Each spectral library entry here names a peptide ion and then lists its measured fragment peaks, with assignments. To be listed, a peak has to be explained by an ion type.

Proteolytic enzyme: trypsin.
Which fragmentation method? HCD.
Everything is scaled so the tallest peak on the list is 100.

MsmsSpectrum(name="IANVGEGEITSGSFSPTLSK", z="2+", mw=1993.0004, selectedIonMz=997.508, peakList=[(157.133, 5, "a2"), (185.128, 16, "b2"), (186.087, 7, "internal AN"), (186.123, 19, "internal NV-CO"), (214.118, 10, "internal NV"), (234.145, 13, "y2"), (285.156, 7, "internal ANV"), (286.139, 5, "internal VGE"), (299.171, 75, "b3"), (300.155, 6, "internal GEI"), (347.229, 8, "y3"), (370.245, 31, "a4"), (398.240, 15, "b4"), (399.223, 6, "internal SPTL"), (400.182, 5, "internal NVGE"), (438.235, 5, "b5-NH3"), (455.261, 5, "b5"), (527.319, 6, "y5-H2O"), (545.329, 59, "y5"), (567.277, 14, "b6-NH3"), (584.303, 9, "b6"), (624.298, 5, "b7-NH3"), (632.361, 31, "y6"), (752.357, 5, "b8-H2O"), (753.341, 16, "b8-NH3"), (770.367, 17, "b8"), (779.429, 15, "y7"), (866.460, 10, "y8"), (883.450, 8, "b9"), (923.482, 40, "y9"), (1010.514, 54, "y10"), (1093.548, 8, "y11-H2O"), (1111.561, 100, "y11"), (1224.644, 54, "y12"), (1353.686, 18, "y13"), (1392.698, 7, "y14-H2O"), (1410.708, 68, "y14"), (1521.739, 5, "y15-H2O"), (1539.749, 21, "y15"), (1578.760, 12, "y16-H2O"), (1596.770, 90, "y16"), (1695.838, 9, "y17")])
Est. probability: 0.99

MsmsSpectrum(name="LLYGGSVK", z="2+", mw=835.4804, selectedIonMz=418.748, peakList=[(129.102, 49, "y1-H2O"), (130.086, 12, "y1-NH3"), (136.076, 28, "Imm-Y"), (147.113, 27, "y1"), (199.180, 100, "a2"), (227.175, 20, "b2"), (246.181, 10, "y2"), (278.113, 4, "internal YGG"), (301.150, 5, "internal GGSV"), (333.213, 5, "y3"), (365.145, 10, "internal YGGS"), (390.234, 7, "b3"), (447.256, 32, "b4"), (592.308, 7, "y6-H2O"), (610.318, 97, "y6"), (723.402, 24, "y7")])
Est. probability: 0.98

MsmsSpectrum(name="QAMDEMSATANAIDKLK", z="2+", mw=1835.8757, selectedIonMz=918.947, peakList=[(147.113, 8, "y1"), (172.108, 11, "a2"), (182.092, 6, "b2-H2O"), (200.103, 27, "b2"), (244.129, 7, "internal DK"), (245.077, 22, "internal DE"), (247.074, 6, "internal MD"), (260.197, 9, "y2"), (314.117, 13, "b3-NH3"), (331.143, 20, "b3"), (357.213, 5, "internal IDK"), (376.117, 19, "internal MDE"), (388.292, 20, "y3"), (428.159, 11, "b4-H2O"), (429.144, 29, "b4-NH3"), (446.170, 6, "b4"), (503.319, 23, "y4"), (557.201, 11, "b5-H2O"), (558.186, 38, "b5-NH3"), (575.213, 15, "b5"), (616.403, 9, "y5"), (687.440, 12, "y6"), (689.227, 5, "b6-NH3"), (696.362, 5, "y13 2+"), (706.253, 5, "b6"), (801.482, 16, "y7"), (819.396, 16, "y15 2+"), (836.885, 6, "b16-H2O 2+"), (837.389, 8, "b16-H2O 2+ M+1"), (872.520, 24, "y8"), (909.938, 72, "prec-H2O 2+"), (910.436, 100, "prec-NH3 2+"), (973.566, 52, "y9"), (1044.604, 48, "y10"), (1113.625, 5, "y11-H2O"), (1131.635, 90, "y11"), (1204.466, 6, "b12-NH3"), (1262.674, 45, "y12"), (1391.716, 23, "y13"), (1431.588, 7, "b14-H2O"), (1506.743, 28, "y14"), (1637.781, 19, "y15")])
Est. probability: 0.99

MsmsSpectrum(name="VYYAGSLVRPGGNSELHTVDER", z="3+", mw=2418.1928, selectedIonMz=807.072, peakList=[(175.119, 7, "y1"), (207.112, 2, "internal YA-CO"), (235.107, 2, "internal YA"), (235.144, 52, "a2"), (263.139, 38, "b2"), (299.139, 5, "internal YY-CO"), (304.161, 42, "y2"), (327.133, 4, "internal YY"), (378.685, 4, "y6 2+"), (398.170, 2, "internal YYA"), (426.202, 12, "b3"), (497.239, 3, "b4"), (518.256, 2, "y4"), (619.304, 6, "y5"), (665.338, 1, "y19 3+"), (665.674, 2, "y19 3+ M+1"), (705.833, 2, "y13 2+"), (719.694, 14, "y20 3+"), (756.363, 8, "y6"), (774.048, 5, "y21 3+"), (775.371, 2, "y14-NH3 2+"), (783.884, 6, "y14 2+"), (833.417, 9, "y15 2+"), (869.447, 4, "y7"), (889.959, 6, "y16 2+"), (933.474, 9, "y17 2+"), (933.976, 13, "y17 2+ M+1"), (951.477, 2, "b18 2+"), (952.981, 4, "y18-H2O 2+"), (953.478, 5, "y18-NH3 2+"), (961.986, 65, "y18 2+"), (988.499, 4, "y19-H2O 2+"), (988.996, 6, "y19-NH3 2+"), (997.504, 70, "y19 2+"), (1009.552, 1, "b9"), (1049.521, 1, "b20-H2O 2+"), (1050.021, 2, "b20-NH3 2+"), (1058.524, 8, "b20 2+"), (1070.031, 6, "y20-H2O 2+"), (1079.036, 100, "y20 2+"), (1160.567, 18, "y21 2+"), (1410.657, 5, "y13"), (1550.751, 3, "b15"), (1663.837, 3, "b16")])
Est. probability: 0.99

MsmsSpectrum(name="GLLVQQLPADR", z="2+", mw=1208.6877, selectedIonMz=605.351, peakList=[(143.118, 11, "a2"), (171.113, 18, "b2"), (175.119, 18, "y1"), (284.197, 56, "b3"), (355.270, 6, "a4"), (383.265, 9, "b4"), (405.217, 13, "y7-H2O 2+"), (458.236, 72, "y4"), (571.319, 33, "y5"), (682.352, 7, "y6-NH3"), (699.378, 55, "y6"), (809.425, 7, "y7-H2O"), (810.410, 23, "y7-NH3"), (827.436, 100, "y7"), (909.478, 7, "y8-NH3"), (926.504, 50, "y8"), (1039.588, 10, "y9")])
Est. probability: 0.99